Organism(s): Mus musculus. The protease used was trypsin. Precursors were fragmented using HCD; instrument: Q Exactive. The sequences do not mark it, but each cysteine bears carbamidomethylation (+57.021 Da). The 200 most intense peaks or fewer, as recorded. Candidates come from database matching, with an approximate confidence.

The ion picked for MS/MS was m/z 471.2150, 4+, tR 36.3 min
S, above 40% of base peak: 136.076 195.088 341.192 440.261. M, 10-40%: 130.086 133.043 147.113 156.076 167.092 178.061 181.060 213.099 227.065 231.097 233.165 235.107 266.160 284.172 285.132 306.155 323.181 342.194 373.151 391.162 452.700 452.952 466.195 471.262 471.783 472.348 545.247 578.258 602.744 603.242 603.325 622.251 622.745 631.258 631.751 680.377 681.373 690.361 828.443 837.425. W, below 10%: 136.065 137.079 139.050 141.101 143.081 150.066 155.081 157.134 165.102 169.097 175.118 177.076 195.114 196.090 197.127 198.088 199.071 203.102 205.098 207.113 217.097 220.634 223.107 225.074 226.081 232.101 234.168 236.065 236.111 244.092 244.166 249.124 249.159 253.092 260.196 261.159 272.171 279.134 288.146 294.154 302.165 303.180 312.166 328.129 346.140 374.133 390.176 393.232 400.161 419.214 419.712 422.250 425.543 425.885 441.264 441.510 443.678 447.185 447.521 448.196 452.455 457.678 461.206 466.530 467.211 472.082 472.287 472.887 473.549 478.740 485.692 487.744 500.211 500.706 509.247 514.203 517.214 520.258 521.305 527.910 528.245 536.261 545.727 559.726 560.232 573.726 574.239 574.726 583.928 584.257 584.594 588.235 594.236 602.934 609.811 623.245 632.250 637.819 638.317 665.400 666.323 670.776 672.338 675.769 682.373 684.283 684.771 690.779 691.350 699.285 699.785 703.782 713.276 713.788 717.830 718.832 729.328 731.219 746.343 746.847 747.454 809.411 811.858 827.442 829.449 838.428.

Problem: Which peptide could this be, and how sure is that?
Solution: QDFCK[GG]DHFSYVGHK
ID confidence: very high

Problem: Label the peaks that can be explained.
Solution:
341.192 y3+
136.076 immonium Y
440.261 y4+
690.361 y6+
147.113 y1+
130.086 y1-NH3+
284.172 y2+
133.043 immonium C(cam)
323.181 y3-H2O+
342.194 y3+ isotope
631.258 b9-H2O++
266.160 y2-H2O+
631.751 b9-NH3++
227.065 b2-NH3+
603.325 y5+
391.162 b3+
373.151 b3-H2O+
837.425 y7+
226.081 b2-H2O+
487.744 y8++
746.343 y11++
220.634 y4++
294.154 internal VGH
746.847 y11++ isotope
244.092 b2+
422.250 y4-H2O+
302.165 y5++
713.276 b10-NH3++
374.133 b3-NH3+
666.323 y10++
441.264 y4+ isotope
514.203 b7-H2O++
672.338 y6-H2O+
137.079 immonium Y isotope
588.235 b8-NH3++
632.250 b9-NH3++ isotope
419.712 y7++ isotope
838.428 y7+ isotope
478.740 y8-H2O++
400.161 internal DHF
419.214 y7++

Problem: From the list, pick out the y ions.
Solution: y1, y2, y3, y4, y5, y6, y7, y8, y10 and y11.

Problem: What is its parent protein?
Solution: AN1-type zinc finger protein 2A (Zfand2a, Q9JII7), residues 30 to 43.

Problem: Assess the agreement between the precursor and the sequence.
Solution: The error is +2.4 ppm, given a calculated m/z of 471.2139.